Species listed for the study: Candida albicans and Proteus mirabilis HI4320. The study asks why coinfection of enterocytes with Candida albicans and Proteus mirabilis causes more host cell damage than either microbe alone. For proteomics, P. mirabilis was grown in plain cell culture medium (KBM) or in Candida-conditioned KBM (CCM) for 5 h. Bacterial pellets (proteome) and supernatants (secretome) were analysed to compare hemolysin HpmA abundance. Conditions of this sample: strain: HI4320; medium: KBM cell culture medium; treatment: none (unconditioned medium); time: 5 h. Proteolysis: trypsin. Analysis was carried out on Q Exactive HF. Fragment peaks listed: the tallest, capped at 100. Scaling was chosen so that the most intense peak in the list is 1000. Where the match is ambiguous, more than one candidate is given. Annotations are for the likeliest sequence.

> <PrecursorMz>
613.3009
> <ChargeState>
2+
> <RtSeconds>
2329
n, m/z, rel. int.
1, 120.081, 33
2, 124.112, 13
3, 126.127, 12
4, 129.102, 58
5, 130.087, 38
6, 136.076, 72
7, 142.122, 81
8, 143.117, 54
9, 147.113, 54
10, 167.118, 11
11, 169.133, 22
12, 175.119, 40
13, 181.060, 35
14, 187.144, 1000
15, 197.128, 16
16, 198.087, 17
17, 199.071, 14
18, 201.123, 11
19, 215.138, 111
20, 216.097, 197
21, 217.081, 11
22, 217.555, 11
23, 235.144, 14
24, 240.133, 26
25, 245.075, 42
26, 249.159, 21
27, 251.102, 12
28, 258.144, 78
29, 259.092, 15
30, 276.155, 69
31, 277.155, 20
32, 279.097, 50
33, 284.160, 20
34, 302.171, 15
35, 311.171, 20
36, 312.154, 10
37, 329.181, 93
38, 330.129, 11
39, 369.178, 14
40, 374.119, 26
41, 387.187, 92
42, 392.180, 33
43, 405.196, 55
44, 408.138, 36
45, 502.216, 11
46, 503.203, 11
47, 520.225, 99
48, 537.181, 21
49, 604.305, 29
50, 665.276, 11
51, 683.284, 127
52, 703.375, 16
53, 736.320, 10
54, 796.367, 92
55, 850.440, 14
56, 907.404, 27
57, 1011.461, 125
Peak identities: y1 +K (147.113); y2 +E (276.155); y3 +E (405.196); y4 +D (520.225); y5 +Y (683.284); y6 +L (796.367); y8 +SQ (1011.461); b2 +TI (215.138); b3 +S (302.171); y1-18 (129.102); y1-17 (130.087); y2-18 (258.144); y3-18 (387.187); y4-18 (502.216); y5-18 (665.276); y7-17 (907.404); b2-18 (197.128); b3-18 (284.160); a2 (187.144); internal SQ-18 (198.087); internal IS (201.123); internal SQ (216.097); internal DE-28 (217.081); internal DE (245.075); internal LY-28 (249.159); internal YD-28 (251.102); internal EE (259.092); internal LY (277.155); internal YD (279.097); internal ISQ-18 (311.171); internal ISQ (329.181); internal DEE (374.119); internal LYD (392.180); internal YDE (408.138); internal YDEE (537.181); immonium Y (136.076)
Ranked matches:
* TISQLYDEEK, probability 0.99
Modified residues: none | Chemical formula: C53H84N12O21 | Precursor error: -0.1 ppm | Intensity explained: 85% | Cleavages seen: 8 of 9 | Organism: Proteus mirabilis | Order taken from the database: T1-I2